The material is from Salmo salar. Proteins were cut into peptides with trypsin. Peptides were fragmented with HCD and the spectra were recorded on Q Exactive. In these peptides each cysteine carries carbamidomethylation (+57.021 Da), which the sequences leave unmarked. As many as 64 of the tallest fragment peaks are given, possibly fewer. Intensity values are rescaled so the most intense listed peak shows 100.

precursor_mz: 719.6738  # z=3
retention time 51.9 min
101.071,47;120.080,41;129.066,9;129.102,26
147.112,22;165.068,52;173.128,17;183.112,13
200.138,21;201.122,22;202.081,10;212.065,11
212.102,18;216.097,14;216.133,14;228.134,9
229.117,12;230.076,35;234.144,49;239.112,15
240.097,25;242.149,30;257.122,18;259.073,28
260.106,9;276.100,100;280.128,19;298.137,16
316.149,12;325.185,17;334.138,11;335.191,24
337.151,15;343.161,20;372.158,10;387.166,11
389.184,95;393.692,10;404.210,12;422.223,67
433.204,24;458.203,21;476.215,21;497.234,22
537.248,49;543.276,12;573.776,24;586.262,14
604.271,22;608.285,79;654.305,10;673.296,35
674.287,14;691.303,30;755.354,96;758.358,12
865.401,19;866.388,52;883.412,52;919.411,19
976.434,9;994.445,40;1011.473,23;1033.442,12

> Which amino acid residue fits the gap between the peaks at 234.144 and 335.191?
The spacing comes out at 101.047. That corresponds to threonine (T), residue mass 101.048.

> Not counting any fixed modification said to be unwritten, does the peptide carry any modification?
Yes, list oxidation on M1.

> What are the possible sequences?
M[+15.9949]QLSQSLDNLQQFADSTSK (confidence 0.99)

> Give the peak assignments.
- y1+, 147.112
- y2+, 234.144
- y3+, 335.191
- y4+, 422.223
- y5+, 537.248
- y6+, 608.285
- y7+, 755.354
- y8+, 883.412
- y9+, 1011.473
- b2+, 276.100
- b3+, 389.184
- b4+, 476.215
- b5+, 604.271
- b6+, 691.303
- b8+, 919.411
- y1-H2O+, 129.102
- y2-H2O+, 216.133
- y4-H2O+, 404.210
- y8-H2O+, 865.401
- y8-NH3+, 866.388
- y8-H2O++, 433.204
- y9-NH3+, 994.445
- y9-H2O++, 497.234
- b2-CH4SO+, 212.102
- b2-NH3+, 259.073
- b3-CH4SO+, 325.185
- b3-NH3+, 372.158
- b4-H2O+, 458.203
- b5-H2O+, 586.262
- b6-H2O+, 673.296
- int LS-CO, 173.128
- int LS-H2O, 183.112
- int NL-CO, 200.138
- int LS, 201.122
- int DN-CO, 202.081
- int SQ, 216.097
- int NL, 228.134
- int LD, 229.117
- int DN, 230.076
- int QL, 242.149
- int QQ, 257.122
- int SLD-H2O, 298.137
- int SLD, 316.149
- int FAD, 334.138
- int LDN, 343.161
- imm. Q, 101.071
- imm. F, 120.080

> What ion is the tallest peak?
m/z 276.100 is b2+: the first 2 residues (MQ), charge 1+.

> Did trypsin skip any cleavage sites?
The peptide contains none.

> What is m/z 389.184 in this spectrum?
You are looking at b3+ at m/z 389.184, which corresponds to the first 3 residues (MQL), charge 1+.